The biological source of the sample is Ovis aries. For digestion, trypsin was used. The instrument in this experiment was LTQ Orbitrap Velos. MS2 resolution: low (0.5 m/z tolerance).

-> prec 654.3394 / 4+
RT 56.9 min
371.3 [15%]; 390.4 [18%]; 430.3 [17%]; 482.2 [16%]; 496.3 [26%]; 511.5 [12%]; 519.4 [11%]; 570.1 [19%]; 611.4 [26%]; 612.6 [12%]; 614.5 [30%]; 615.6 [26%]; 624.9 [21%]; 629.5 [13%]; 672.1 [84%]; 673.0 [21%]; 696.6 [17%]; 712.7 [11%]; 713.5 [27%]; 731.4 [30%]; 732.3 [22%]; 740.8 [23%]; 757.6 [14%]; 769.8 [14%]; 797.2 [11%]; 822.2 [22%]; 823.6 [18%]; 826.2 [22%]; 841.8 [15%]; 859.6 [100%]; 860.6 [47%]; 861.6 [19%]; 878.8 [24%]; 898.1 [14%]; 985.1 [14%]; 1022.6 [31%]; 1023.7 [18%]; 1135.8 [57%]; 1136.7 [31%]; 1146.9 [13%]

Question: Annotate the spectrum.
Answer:
y4	390.4
b7(2+) or y8(2+)	430.3
b4	496.3
y5	519.4
y11-H2O(2+)	614.5
y6-H2O	629.5
y12(2+)	672.1
b6-NH3	713.5
y13(2+)	740.8
y14(2+)	797.2
b13(2+)	822.2
y8 or b7	859.6
y15(2+) or b14(2+)	878.8
b8	1022.6
b8 M+1	1023.7
b9	1135.8
b9 M+1	1136.7

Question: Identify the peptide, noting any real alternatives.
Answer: RPIEFSEYIHPVC(pam)LPDKETAAK
Confidence: 0.85
Alternative assignments: other (confidence 0.15)

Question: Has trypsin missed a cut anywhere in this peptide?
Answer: Yes, 1: after K17.